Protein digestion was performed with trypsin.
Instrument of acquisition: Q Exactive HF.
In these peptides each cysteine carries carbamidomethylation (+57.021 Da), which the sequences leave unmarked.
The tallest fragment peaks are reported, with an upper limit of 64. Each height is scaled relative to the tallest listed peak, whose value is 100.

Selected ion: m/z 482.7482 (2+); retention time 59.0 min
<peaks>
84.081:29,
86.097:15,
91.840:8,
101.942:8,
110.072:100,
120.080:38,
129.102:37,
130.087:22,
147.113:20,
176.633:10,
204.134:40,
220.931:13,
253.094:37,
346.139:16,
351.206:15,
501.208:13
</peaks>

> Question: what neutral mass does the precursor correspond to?
963.482 Da, the result of (m/z minus 1.00728) times 2.

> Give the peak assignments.
y1 +K = 147.113, y2 +G = 204.134, y3 +F = 351.206, b2 +HD = 253.094, b4 +FT = 501.208, y1-H2O = 129.102, y1-NH3 = 130.087, imm. K-NH3 = 84.081, imm. L/I = 86.097, imm. H = 110.072, imm. F = 120.080

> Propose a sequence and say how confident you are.
HDFTLFGK (confident)